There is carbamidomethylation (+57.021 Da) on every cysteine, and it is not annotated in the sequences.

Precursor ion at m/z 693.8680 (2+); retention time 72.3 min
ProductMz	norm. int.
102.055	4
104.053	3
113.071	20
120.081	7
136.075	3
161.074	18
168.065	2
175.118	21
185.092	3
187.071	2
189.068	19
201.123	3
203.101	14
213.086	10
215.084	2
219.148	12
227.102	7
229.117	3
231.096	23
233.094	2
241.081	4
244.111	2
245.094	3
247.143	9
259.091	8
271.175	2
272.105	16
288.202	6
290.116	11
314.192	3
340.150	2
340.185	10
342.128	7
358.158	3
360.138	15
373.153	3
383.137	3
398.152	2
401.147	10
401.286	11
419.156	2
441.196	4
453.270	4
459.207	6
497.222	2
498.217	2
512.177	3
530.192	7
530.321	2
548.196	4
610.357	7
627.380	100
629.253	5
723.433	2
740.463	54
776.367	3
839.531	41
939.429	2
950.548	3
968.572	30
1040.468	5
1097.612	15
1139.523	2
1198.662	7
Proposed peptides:
#1 GMTEEVIPEIIR (almost certain, 99%)
Mods: none
Formula: C60H103N15O20S
Calculated monoisotopic mass: 1385.7225 Da
Matched intensity: 83%
Source protein: Uncharacterized protein (NITMOv2_4843, A0A0K2GJU4)
Protein's organism: Nitrospira moscoviensis
Neutral mass: 1385.721 Da
Residues whose order the peaks leave open: G1-M2, P8-E9
Peak identities:
imm E 102.055
imm M 104.053
a_2 161.074
y_1 175.118
b_2 189.068
int(EV-CO) 201.123
int(TE-CO) 203.101
int(TE-H2O) 213.086
int(MT-H2O) 215.084
int(PE) 227.102
int(EV) 229.117
int(TE) 231.096
int(MT) 233.094
int(EE-H2O) 241.081
int(EE) 259.091
y_2-NH3 271.175
b_3-H2O 272.105
y_2 288.202
b_3 290.116
int(EEV-H2O) 340.150
int(IPE) 340.185
int(TEE-H2O) 342.128
int(EEV) 358.158
int(TEE) 360.138
b_4-H2O 401.147
y_3 401.286
b_4 419.156
int(IPEI) 453.270
int(TEEV) 459.207
b_5-H2O 530.192
b_5 548.196
y_5-NH3 610.357
y_5 627.380
b_6-H2O 629.253
y_6-NH3 723.433
y_6 740.463
y_7 839.531
y_8 968.572
y_9 1097.612
y_10 1198.662

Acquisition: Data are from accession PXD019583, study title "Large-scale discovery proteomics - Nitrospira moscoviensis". Sampled organism(s): Nitrospira moscoviensis. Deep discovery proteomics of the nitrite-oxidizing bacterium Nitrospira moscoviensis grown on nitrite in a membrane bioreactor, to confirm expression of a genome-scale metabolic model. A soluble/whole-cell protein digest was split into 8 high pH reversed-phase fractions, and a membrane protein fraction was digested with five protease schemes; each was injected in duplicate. Sample details: run type: fraction series; strain: M-1; genome: NZ_CP011801.1; material: cells; medium: NOB mineral salts medium with nitrite; setting: membrane bioreactor, steady state; extract: soluble protein fraction, high pH reversed-phase fractionated; fraction: high pH fraction 3. Digestion: trypsin. Source instrument: Q Exactive.